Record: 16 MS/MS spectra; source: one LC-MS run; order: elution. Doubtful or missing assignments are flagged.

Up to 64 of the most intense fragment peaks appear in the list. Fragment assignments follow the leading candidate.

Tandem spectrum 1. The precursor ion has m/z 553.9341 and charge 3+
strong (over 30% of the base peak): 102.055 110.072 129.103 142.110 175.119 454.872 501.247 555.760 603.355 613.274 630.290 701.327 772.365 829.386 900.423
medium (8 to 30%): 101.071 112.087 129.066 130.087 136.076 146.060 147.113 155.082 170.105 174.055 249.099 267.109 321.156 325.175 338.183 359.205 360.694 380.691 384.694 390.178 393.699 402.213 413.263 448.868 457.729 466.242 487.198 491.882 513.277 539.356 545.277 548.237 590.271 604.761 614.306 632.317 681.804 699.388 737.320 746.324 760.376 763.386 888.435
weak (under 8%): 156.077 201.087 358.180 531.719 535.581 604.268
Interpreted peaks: imm(Q) = 101.071; imm(E) = 102.055; imm(R-NH3) = 112.087; imm(Y) = 136.076; y1 = 175.119; y2-NH3 = 321.156; y2 = 338.183; b5++ = 380.691; y3 = 501.247; b4-H2O = 614.306; y4 = 630.290; b4 = 632.317; y5 = 701.327; b5 = 760.376; y6 = 772.365; y7 = 829.386; b7 = 888.435; y8 = 900.423
Proposed peptide: RKW[Dioxidation]EQAGAAEYYR
Reliability: likely, 80%
Not ruled out: none of these [unlikely, 20%]

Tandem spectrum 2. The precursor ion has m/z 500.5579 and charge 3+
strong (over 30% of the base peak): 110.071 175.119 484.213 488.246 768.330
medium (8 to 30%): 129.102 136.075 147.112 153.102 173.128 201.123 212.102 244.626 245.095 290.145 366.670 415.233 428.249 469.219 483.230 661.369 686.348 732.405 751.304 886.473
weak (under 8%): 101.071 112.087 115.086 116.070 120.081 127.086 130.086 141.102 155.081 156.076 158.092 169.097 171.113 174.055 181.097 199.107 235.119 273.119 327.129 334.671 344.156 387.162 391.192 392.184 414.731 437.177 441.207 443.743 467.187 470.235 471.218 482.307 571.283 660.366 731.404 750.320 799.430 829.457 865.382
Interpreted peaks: imm(H) = 110.071; imm(R-NH3) = 112.087; y1-NH3 = 158.092; PT-CO internal = 171.113; y1 = 175.119; PT-H2O internal = 181.097; PT internal = 199.107; HP internal = 235.119; y4++ = 244.626; PM[Oxidation] internal = 245.095; y2-NH3 = 273.119; y2 = 290.145; y6-CH4SO++ = 334.671; y6++ = 366.670; y3 = 391.192; HPSD internal = 437.177; b3 = 469.219; y4-H2O = 470.235; y4-NH3 = 471.218; y4 = 488.246; y5-CH4SO = 571.283; b6-H2O = 750.320; b6 = 768.330; b7 = 865.382
Proposed peptide: W[Dioxidation]LHPSDPM[Oxidation]PTDR
Reliability: probable, 85%
Not ruled out: none of these [unlikely, 15%]
Share of listed intensity explained: 52%; Residues whose order the peaks leave open: W1-H3, P4-D6

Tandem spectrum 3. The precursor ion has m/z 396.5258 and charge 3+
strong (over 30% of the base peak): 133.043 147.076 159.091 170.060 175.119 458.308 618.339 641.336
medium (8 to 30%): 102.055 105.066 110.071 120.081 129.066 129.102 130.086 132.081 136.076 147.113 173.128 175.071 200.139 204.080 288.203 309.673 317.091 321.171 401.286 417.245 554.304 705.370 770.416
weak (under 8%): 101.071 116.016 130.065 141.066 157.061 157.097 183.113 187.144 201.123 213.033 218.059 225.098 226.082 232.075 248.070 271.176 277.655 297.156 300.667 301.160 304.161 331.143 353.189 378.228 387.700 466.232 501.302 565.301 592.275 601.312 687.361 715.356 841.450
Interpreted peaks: none made
Proposed peptide: unidentified

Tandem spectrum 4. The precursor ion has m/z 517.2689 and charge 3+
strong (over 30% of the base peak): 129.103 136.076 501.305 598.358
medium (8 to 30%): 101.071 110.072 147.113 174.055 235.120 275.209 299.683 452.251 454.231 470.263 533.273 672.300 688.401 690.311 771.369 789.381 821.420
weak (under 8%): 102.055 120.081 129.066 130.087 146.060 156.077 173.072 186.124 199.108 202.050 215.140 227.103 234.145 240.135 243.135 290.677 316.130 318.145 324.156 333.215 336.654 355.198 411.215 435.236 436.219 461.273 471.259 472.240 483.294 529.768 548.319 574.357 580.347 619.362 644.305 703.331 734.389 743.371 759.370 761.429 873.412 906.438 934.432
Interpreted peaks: a1 = 102.055; y1-H2O = 129.103; y1-NH3 = 130.087; imm(Y) = 136.076; y1 = 147.113; PE-CO internal = 199.108; PE internal = 227.103; y2 = 275.209; y5-H2O++ = 290.677; y5++ = 299.683; VW[Dioxidation] internal = 318.145; PPE internal = 324.156; b5-H2O++ = 336.654; PEK internal = 355.198; PPEK internal = 452.251; b4-H2O = 454.231; b4 = 472.240; y4-H2O = 483.294; y4 = 501.305; y5-H2O = 580.347; y5 = 598.358; b5-H2O = 672.300; b5 = 690.311; y6 = 761.429; b6-H2O = 771.369; b6 = 789.381; b7-H2O = 934.432
Proposed peptide: EDKVW[Dioxidation]VYPPEKK
Reliability: probable, 90%
Share of listed intensity explained: 66%; Residues whose order the peaks leave open: E1-V4, P9-E10

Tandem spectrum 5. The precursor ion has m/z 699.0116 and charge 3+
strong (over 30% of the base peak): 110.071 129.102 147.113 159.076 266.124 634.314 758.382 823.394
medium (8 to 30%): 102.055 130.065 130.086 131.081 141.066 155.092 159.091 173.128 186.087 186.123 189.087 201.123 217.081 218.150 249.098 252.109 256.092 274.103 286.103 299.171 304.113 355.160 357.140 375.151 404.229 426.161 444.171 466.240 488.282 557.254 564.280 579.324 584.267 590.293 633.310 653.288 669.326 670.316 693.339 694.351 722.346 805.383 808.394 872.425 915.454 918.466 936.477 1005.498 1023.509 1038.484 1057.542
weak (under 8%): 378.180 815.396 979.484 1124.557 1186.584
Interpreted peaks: imm(E) = 102.055; imm(H) = 110.071; y1-H2O = 129.102; y1-NH3 = 130.086; y1 = 147.113; imm(W) = 159.091; GK internal = 186.123; y2-NH3 = 201.123; y2 = 218.150; b2-NH3 = 249.098; b2 = 266.124; PAE[Carbamidomethyl] internal = 355.160; y3 = 404.229; b4 = 466.240; b5 = 579.324; y4 = 590.293; b12++ = 669.326; precursor-NH3+++ = 693.339; b6 = 694.351; y6 = 758.382; b7 = 808.394; y14++ = 815.396; y7 = 872.425; y16++ = 915.454; y17++ = 979.484; b9 = 1038.484; y9 = 1057.542; y10 = 1186.584
Proposed peptide: HQTVLDNTEGKNPAE[Carbamidomethyl]WAK
Reliability: probable, 90%
Share of listed intensity explained: 52%; Residues whose order the peaks leave open: T3-V4, G10-K11, P13-A14

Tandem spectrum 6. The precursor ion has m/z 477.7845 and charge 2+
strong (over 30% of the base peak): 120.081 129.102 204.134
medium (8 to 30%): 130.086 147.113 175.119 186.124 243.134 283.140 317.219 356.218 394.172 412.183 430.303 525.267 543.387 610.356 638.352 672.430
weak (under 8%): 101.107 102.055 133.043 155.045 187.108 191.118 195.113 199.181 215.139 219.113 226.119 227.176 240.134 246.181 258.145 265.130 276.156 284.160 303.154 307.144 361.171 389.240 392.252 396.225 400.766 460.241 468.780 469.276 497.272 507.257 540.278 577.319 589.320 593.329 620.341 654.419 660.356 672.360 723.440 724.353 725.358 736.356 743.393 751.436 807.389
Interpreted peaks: imm(K) = 101.107; imm(E) = 102.055; y1-H2O = 129.102; y1-NH3 = 130.086; y1 = 147.113; b2 = 155.045; y2-H2O = 186.124; y2-NH3 = 187.108; LL-CO internal = 199.181; y2 = 204.134; EL-CO internal = 215.139; D[Dehydrated]K internal = 226.119; LL internal = 227.176; KE-H2O internal = 240.134; EL internal = 243.134; KE internal = 258.145; b3-H2O = 265.130; b3 = 283.140; y3 = 317.219; ELL internal = 356.218; y7-NH3++ = 392.252; b4-H2O = 394.172; y7++ = 400.766; b4 = 412.183; y4 = 430.303; precursor-H2O++ = 468.780; precursor-NH3++ = 469.276; a5 = 497.272; b5-H2O = 507.257; b5 = 525.267; y5 = 543.387; a6 = 610.356; b6-H2O = 620.341; b6 = 638.352; y6-H2O = 654.419; y6 = 672.430; a7 = 723.440; b7 = 751.436
Proposed peptide: GD[Dehydrated]KELLIGK
Reliability: probable, 90%
Share of listed intensity explained: 78%; Residues whose order the peaks leave open: G1-D2

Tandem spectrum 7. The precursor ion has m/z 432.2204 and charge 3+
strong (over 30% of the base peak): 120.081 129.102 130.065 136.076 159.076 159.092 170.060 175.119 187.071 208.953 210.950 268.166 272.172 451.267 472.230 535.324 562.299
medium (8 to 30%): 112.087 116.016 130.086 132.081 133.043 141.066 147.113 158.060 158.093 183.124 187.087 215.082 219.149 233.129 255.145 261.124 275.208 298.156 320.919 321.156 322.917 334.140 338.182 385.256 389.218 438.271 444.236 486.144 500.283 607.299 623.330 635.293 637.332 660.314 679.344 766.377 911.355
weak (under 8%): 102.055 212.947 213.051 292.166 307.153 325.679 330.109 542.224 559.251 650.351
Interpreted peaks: imm(E) = 102.055; imm(R-NH3) = 112.087; imm(Y) = 136.076; b2++ = 158.093; imm(W) = 159.092; y1 = 175.119; b2-NH3 = 298.156; y2-NH3 = 321.156; y2 = 338.182; y3 = 451.267; b4-NH3 = 542.224; b4 = 559.251; y4 = 637.332
Proposed peptide: WKEDVE[Carbamidomethyl]LYR
Reliability: probable, 90%
Share of listed intensity explained: 22%; Residues whose order the peaks leave open: W1-K2, E3-D4

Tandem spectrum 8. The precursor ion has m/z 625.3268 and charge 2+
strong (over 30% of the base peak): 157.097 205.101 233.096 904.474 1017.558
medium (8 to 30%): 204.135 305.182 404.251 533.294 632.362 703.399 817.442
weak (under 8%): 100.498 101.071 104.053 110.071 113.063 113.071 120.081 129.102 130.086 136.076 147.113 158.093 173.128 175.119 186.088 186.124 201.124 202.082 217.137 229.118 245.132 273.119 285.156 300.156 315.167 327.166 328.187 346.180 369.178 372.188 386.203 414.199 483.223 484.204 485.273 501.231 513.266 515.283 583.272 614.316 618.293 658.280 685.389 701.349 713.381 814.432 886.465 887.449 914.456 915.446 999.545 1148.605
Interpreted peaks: imm(M) = 104.053; y1-H2O = 129.102; y1-NH3 = 130.086; y1 = 147.113; NA-CO internal = 158.093; LS-CO internal = 173.128; NA internal = 186.088; y2-H2O = 186.124; LS internal = 201.124; SN internal = 202.082; y2 = 204.135; a2 = 205.101; ML-CO internal = 217.137; VE internal = 229.118; b2 = 233.096; ML internal = 245.132; SNA internal = 273.119; NAV internal = 285.156; AVE internal = 300.156; y3 = 305.182; LSN internal = 315.167; VEV internal = 328.187; b3 = 346.180; SNAV internal = 372.188; LSNA internal = 386.203; y4 = 404.251; NAVE internal = 414.199; y5-H2O = 515.283; y5 = 533.294; b6 = 618.293; y6 = 632.362; y7-H2O = 685.389; y7 = 703.399; y8 = 817.442; y9-H2O = 886.465; y9-NH3 = 887.449; y9 = 904.474; y10-H2O = 999.545; y10 = 1017.558; y11 = 1148.605
Proposed peptide: TMLSNAVEVTGK
Reliability: confident, 99%
Share of listed intensity explained: 78%; Residues whose order the peaks leave open: none

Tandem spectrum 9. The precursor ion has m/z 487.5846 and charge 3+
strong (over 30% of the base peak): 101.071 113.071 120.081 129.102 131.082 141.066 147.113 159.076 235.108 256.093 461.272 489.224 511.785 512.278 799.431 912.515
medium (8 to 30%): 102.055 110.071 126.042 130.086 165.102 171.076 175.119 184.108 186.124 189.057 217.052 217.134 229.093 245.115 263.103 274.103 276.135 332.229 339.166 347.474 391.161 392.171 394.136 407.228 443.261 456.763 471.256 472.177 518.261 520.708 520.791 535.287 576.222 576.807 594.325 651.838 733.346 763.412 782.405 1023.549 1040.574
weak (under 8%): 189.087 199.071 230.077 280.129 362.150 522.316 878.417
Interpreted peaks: imm(Q) = 101.071; imm(E) = 102.055; imm(F) = 120.081; y1-H2O = 129.102; y1-NH3 = 130.086; a2 = 131.082; b2-H2O = 141.066; y1 = 147.113; b2 = 159.076; GK internal = 186.124; DF-CO internal = 235.108; b3-H2O = 256.093; DF internal = 263.103; b3 = 274.103; FQ internal = 276.135; y3 = 332.229; QLN[Ammonia-loss] internal = 339.166; DFQ internal = 391.161; y4-H2O = 443.261; y8++ = 456.763; y4 = 461.272; y9-H2O++ = 511.785; y9-NH3++ = 512.278; y9++ = 520.791; y10++ = 594.325; y11++ = 651.838; y7-NH3 = 782.405; y7 = 799.431; y8 = 912.515; y9-NH3 = 1023.549; y9 = 1040.574
Proposed peptide: GTDFQLN[Ammonia-loss]QLEGKK
Reliability: possible, 50%
Not ruled out: GTDFQLNQ[Ammonia-loss]LEGKK [unlikely, 25%]; none of these [unlikely, 25%]
The peaks do not settle the modification site.

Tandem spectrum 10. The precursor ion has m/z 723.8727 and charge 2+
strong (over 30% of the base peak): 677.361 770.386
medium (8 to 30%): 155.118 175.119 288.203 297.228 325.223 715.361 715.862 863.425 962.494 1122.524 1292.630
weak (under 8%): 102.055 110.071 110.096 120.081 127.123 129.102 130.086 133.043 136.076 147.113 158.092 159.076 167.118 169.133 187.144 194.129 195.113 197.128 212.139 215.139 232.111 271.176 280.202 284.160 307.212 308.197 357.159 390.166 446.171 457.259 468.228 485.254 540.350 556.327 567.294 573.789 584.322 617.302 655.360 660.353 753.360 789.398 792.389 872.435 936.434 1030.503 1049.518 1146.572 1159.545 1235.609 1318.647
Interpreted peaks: imm(E) = 102.055; a1 = 127.123; imm(C(cam)) = 133.043; imm(Y) = 136.076; b1 = 155.118; y1-NH3 = 158.092; y1 = 175.119; b2-H2O = 194.129; b2-NH3 = 195.113; b2 = 212.139; y2-NH3 = 271.176; y2 = 288.203; a3 = 297.228; b3-H2O = 307.212; b3-NH3 = 308.197; b3 = 325.223; PYE internal = 390.166; C[Carbamidomethyl]VAD internal = 446.171; a4 = 457.259; b4-NH3 = 468.228; b4 = 485.254; a5 = 556.327; b5-NH3 = 567.294; b5 = 584.322; b6 = 655.360; y5 = 677.361; precursor-NH3++ = 715.361; precursor-NH3++ 13C = 715.862; b7-NH3 = 753.360; b7 = 770.386; y6 = 792.389; y7 = 863.425; y8 = 962.494; b9 = 1030.503; y9 = 1122.524; b10 = 1159.545; y10 = 1235.609; y11 = 1292.630
Proposed peptide: [Delta:H(2)C(2)]-KGIC[Carbamidomethyl]VADPYEIR
Reliability: probable, 90%
Share of listed intensity explained: 84%; Residues whose order the peaks leave open: P8-Y9

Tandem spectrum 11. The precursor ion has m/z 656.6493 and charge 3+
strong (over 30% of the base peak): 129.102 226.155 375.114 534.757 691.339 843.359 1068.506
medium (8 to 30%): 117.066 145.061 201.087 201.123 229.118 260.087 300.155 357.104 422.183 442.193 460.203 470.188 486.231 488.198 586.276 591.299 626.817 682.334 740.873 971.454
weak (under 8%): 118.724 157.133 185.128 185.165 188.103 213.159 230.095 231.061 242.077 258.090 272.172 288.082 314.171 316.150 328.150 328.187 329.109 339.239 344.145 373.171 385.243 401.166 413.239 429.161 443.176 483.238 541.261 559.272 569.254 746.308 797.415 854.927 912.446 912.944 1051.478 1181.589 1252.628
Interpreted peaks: a2 = 117.066; b2 = 145.061; AL-CO internal = 157.133; AL internal = 185.128; LV-CO internal = 185.165; EA internal = 201.087; DL-CO internal = 201.123; LV internal = 213.159; PK internal = 226.155; DL internal = 229.118; PC[Carbamidomethyl]-CO internal = 230.095; DD internal = 231.061; b3-H2O = 242.077; PC[Carbamidomethyl] internal = 258.090; b3 = 260.087; y2 = 272.172; GDD internal = 288.082; VEA internal = 300.155; EAL internal = 314.171; DLV internal = 328.187; LPK internal = 339.239; DDL internal = 344.145; b4-H2O = 357.104; b4 = 375.114; GDDL internal = 401.166; LVEA internal = 413.239; y7++ = 422.183; a5 = 460.203; b5-H2O = 470.188; PKPC[Carbamidomethyl] internal = 483.238; y8++ = 486.231; b5 = 488.198; y9++ = 534.757; b6-H2O = 569.254; y5 = 586.276; y10++ = 591.299; y11++ = 626.817; y12-H2O++ = 682.334; y12++ = 691.339; y13++ = 740.873; y6 = 746.308; y14++ = 797.415; y7 = 843.359; y15++ = 854.927; y16++ = 912.446; y16++ 13C = 912.944; y8 = 971.454; y9-NH3 = 1051.478; y9 = 1068.506; y10 = 1181.589; y11 = 1252.628
Proposed peptide: SGDDLVEALPKPC[Carbamidomethyl]PGC[Carbamidomethyl]PR
Reliability: confident, 99%
Share of listed intensity explained: 90%; Residues whose order the peaks leave open: S1-G2, P14-C16, P17-R18

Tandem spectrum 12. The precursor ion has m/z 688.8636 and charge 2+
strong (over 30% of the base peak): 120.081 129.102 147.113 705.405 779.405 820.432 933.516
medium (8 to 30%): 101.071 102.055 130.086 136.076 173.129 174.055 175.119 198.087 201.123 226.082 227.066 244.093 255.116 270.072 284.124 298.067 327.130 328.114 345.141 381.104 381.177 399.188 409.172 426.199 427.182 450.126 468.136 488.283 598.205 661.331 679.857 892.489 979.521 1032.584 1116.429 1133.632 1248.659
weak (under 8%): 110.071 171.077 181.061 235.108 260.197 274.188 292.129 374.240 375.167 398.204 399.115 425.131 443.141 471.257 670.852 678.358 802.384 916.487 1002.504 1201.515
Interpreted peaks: a1 = 101.071; imm(F) = 120.081; TV-CO internal = 173.129; y1 = 175.119; TV internal = 201.123; b2-H2O = 226.082; b2-NH3 = 227.066; b2 = 244.093; y2 = 274.188; b3-H2O = 327.130; b3-NH3 = 328.114; b3 = 345.141; b4-H2O = 426.199; b4-NH3 = 427.182; precursor-H2O++ = 679.857; y7 = 820.432; y8-NH3 = 916.487; y8 = 933.516; y9 = 1032.584; y10 = 1133.632; y11 = 1248.659
Proposed peptide: QDTVLNGDFIVR
Reliability: confident, 99%
Share of listed intensity explained: 46%; Residues whose order the peaks leave open: N6-I10

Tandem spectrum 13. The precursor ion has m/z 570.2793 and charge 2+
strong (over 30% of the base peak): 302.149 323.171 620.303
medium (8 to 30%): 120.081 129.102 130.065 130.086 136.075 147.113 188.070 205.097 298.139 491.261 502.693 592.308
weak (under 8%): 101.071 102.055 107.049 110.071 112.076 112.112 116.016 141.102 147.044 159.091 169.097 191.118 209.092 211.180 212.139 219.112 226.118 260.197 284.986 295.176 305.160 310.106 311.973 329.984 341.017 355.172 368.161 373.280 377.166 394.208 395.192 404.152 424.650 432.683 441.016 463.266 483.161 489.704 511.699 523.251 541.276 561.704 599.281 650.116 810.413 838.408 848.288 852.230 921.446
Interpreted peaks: imm(Q) = 101.071; imm(E) = 102.055; imm(F) = 120.081; imm(W) = 159.091; a2 = 191.118; y1 = 205.097; b2 = 219.112; PAE internal = 298.139; y2 = 302.149; PPQ internal = 323.171; APPQ internal = 394.208; PAEP internal = 395.192; PPQPA internal = 491.261; PQPAE internal = 523.251; b5 = 541.276; y5 = 599.281; PPQPAE internal = 620.303; a8 = 810.413; b8 = 838.408; y8 = 921.446
Proposed peptide: FAPPQPAEPW
Reliability: possible, 50%
Not ruled out: none of these [possible, 50%]

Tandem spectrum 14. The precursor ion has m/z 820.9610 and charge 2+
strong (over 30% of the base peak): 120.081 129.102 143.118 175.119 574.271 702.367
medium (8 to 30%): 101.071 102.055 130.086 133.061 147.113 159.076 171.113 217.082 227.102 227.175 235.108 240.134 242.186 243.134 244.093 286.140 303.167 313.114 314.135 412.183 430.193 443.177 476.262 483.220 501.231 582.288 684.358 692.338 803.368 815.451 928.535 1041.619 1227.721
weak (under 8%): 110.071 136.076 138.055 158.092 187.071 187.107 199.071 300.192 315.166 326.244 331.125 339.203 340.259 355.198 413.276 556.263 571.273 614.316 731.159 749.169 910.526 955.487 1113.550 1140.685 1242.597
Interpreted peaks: imm(Q) = 101.071; imm(E) = 102.055; a2 = 143.118; b2 = 171.113; y2-H2O = 243.134; b3 = 286.140; SVL internal = 300.192; DQS-H2O internal = 313.114; PES internal = 314.135; QSV internal = 315.166; VLL internal = 326.244; DQS internal = 331.125; LLL internal = 340.259; KPE internal = 355.198; SVLL internal = 413.276; VDQS internal = 430.193; PESE internal = 443.177; b5-H2O = 483.220; b5 = 501.231; y5-H2O = 556.263; y5 = 574.271; b6-H2O = 582.288; y6-H2O = 684.358; y6 = 702.367; y7 = 815.451; y8-H2O = 910.526; y8 = 928.535; y9 = 1041.619; y10 = 1140.685; y11 = 1227.721
Proposed peptide: AVDQSVLLLKPESEL
Reliability: confident, 99%
Share of listed intensity explained: 49%; Residues whose order the peaks leave open: A1-V2, P11-L15

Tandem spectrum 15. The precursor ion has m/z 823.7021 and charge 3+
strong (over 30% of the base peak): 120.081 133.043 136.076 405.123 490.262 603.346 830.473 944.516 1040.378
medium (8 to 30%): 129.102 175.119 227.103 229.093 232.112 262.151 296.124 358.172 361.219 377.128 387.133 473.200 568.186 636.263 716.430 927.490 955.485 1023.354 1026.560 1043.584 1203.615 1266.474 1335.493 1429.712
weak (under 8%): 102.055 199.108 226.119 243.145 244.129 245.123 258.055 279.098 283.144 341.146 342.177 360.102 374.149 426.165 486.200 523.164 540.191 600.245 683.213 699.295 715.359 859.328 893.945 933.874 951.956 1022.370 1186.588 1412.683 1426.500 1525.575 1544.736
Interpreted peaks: imm(E) = 102.055; imm(F) = 120.081; a1 = 133.043; imm(Y) = 136.076; y1 = 175.119; PE-CO internal = 199.108; PE internal = 227.103; NN internal = 229.093; NK internal = 243.145; KD internal = 244.129; y2-NH3 = 245.123; b2 = 258.055; y2 = 262.151; YD internal = 279.098; NNL internal = 342.177; DNK internal = 358.172; y3 = 361.219; C[Carbamidomethyl]VN internal = 374.149; a3 = 377.128; PEC[Carbamidomethyl] internal = 387.133; b3 = 405.123; FYD internal = 426.165; DNKD internal = 473.200; PEC[Carbamidomethyl]V internal = 486.200; y4 = 490.262; a4 = 540.191; b4 = 568.186; PEC[Carbamidomethyl]VN internal = 600.245; y5 = 603.346; b5 = 683.213; y12++ = 715.359; y6 = 716.430; y7 = 830.473; y15++ = 893.945; y8-NH3 = 927.490; b15++ = 933.874; y8 = 944.516; b8-H2O = 1022.370; b8-NH3 = 1023.354; y9-NH3 = 1026.560; b8 = 1040.378; y9 = 1043.584; y10-NH3 = 1186.588; y10 = 1203.615; b10 = 1266.474; y12-NH3 = 1412.683; b11 = 1426.500; y12 = 1429.712; b12 = 1525.575; y13 = 1544.736
Proposed peptide: C[Carbamidomethyl]N[Ammonia-loss]FYDNKDPEC[Carbamidomethyl]VNNLLEVSR
Reliability: likely, 75%
Not ruled out: none of these [unlikely, 25%]

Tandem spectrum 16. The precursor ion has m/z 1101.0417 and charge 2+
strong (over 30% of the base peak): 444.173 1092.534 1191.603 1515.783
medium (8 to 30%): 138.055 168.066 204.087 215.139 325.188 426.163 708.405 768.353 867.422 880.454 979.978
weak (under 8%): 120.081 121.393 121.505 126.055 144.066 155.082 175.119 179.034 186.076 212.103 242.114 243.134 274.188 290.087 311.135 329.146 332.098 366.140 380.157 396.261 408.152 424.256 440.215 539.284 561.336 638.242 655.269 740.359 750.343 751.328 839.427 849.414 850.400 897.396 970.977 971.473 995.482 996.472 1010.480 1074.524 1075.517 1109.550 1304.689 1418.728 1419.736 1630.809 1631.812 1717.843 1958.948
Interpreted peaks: imm(F) = 120.081; PG internal = 155.082; y1 = 175.119; PN internal = 212.103; a2 = 215.139; PGS internal = 242.114; b2 = 243.134; y2 = 274.188; PNI internal = 325.188; PGSS internal = 329.146; PNIV internal = 424.256; DPNI internal = 440.215; PGSSD internal = 444.173; y5 = 561.336; y6 = 708.405; y8 = 880.454; b9 = 897.396; y19-H2O++ = 970.977; y19-NH3++ = 971.473; y19++ = 979.978; y9 = 995.482; b10 = 1010.480; y10-H2O = 1074.524; y10-NH3 = 1075.517; y10 = 1092.534; b11 = 1109.550; y11 = 1191.603; y12 = 1304.689; y13 = 1418.728; y13 13C = 1419.736; y14 = 1515.783; y15 = 1630.809; y15 13C = 1631.812; y16 = 1717.843; y19 = 1958.948
Proposed peptide: EIPGSSDPNIVPDGDFSSLVR
Reliability: confident, 99%
Share of listed intensity explained: 66%; Residues whose order the peaks leave open: E1-I2, P3-S5, G14-D15, S17-L19

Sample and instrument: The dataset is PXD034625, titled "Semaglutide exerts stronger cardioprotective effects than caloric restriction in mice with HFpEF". The sample was obtained from Mus musculus. Recorded for this sample: material: blood plasma. Cleavage enzyme: trypsin. Fragmentation mode: HCD.